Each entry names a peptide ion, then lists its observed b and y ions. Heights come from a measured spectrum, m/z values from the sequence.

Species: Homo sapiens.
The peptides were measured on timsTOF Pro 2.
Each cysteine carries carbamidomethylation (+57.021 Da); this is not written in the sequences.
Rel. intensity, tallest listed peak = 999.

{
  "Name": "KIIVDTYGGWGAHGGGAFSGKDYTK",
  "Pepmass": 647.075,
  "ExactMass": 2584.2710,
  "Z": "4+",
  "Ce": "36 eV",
  "masses": [248.160, 399.703, 411.224, 454.339, 526.251, 569.366, 654.346, 662.818, 670.413, 698.336, 711.367, 726.847, 728.373, 785.394, 798.399, 819.887, 820.913, 833.477, 848.397, 876.908, 945.468, 947.520, 958.440, 1008.964, 1016.505, 1066.477, 1116.011, 1130.548, 1133.599, 1169.566, 1187.569],
  "heights": [639, 945, 837, 486, 531, 711, 765, 657, 720, 657, 558, 810, 612, 954, 819, 999, 963, 387, 630, 819, 567, 504, 783, 657, 477, 522, 882, 243, 450, 585, 207],
  "assignment": ["y2", "y7 2+", "y3", "b4", "y4", "b5", "y5", "y13 2+", "b6", "y14 2+", "y6", "y15 2+", "b14 2+", "b16 2+", "y7", "y16 2+", "b17 2+", "b7", "y17 2+", "y18 2+", "y8", "b9", "y19 2+", "y20 2+", "y9", "y21 2+", "y22 2+", "y11", "b10", "b23 2+", "y12"]
}

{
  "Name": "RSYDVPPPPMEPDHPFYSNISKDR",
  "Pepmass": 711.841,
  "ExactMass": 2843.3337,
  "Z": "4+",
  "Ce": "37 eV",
  "masses": [290.146, 311.153, 359.680, 407.204, 408.206, 456.732, 491.751, 505.259, 505.273, 522.231, 613.812, 621.299, 718.352, 732.400, 739.855, 788.381, 815.405, 819.432, 852.902, 912.457, 918.423, 966.949, 982.495, 1015.475, 1064.002, 1112.528, 1129.564, 1226.616, 1269.593, 1363.675],
  "heights": [420, 620, 502, 315, 196, 438, 397, 310, 214, 552, 456, 908, 310, 374, 201, 260, 278, 465, 283, 201, 201, 999, 324, 602, 406, 338, 178, 287, 169, 46],
  "assignment": ["y2", "b5 2+", "b6 2+", "b3", "b7 2+", "b8 2+", "y8 2+", "b9 2+", "y4", "b4", "y10 2+", "b5", "b6", "y6", "y12 2+", "y13 2+", "b7", "y7", "y14 2+", "b8", "y15 2+", "y16 2+", "y8", "y17 2+", "y18 2+", "y19 2+", "y9", "y10", "b11", "y11"]
}

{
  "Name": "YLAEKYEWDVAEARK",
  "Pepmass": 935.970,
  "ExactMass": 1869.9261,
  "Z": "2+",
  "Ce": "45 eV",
  "masses": [374.251, 477.234, 503.294, 574.331, 605.329, 673.399, 768.393, 788.426, 897.435, 974.505, 1083.515, 1103.548, 1198.542, 1266.611, 1394.706],
  "heights": [839, 559, 470, 559, 679, 699, 699, 250, 999, 260, 859, 779, 370, 679, 240],
  "assignment": ["y3", "b4", "y4", "y5", "b5", "y6", "b6", "y7", "b7", "y8", "b8", "y9", "b9", "y10", "y11"]
}

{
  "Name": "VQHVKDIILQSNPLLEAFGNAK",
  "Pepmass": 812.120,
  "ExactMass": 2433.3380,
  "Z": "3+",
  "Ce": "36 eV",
  "masses": [332.193, 389.214, 410.737, 464.262, 523.821, 530.295, 536.283, 587.317, 587.851, 592.357, 607.320, 630.833, 631.367, 688.388, 694.862, 707.383, 736.362, 736.915, 751.404, 793.457, 820.468, 849.446, 849.999, 914.520, 933.552, 962.531, 986.049, 1046.636, 1059.583, 1104.113, 1109.105, 1173.626, 1174.694, 1260.658, 1261.726, 1375.769, 1388.717],
  "heights": [485, 287, 500, 203, 480, 430, 376, 228, 490, 529, 307, 257, 964, 583, 331, 252, 495, 524, 356, 297, 509, 999, 752, 307, 302, 292, 366, 173, 500, 361, 485, 94, 178, 287, 237, 228, 356],
  "assignment": ["y3", "y4", "b7 2+", "b4", "b9 2+", "y10 2+", "y5", "y11 2+", "b10 2+", "b5", "y6", "y12 2+", "b11 2+", "b12 2+", "y13 2+", "b6", "y7", "b13 2+", "y14 2+", "b14 2+", "b7", "y8", "b15 2+", "b16 2+", "b8", "y9", "y18 2+", "b9", "y10", "y20 2+", "b20 2+", "y11", "b10", "y12", "b11", "b12", "y13"]
}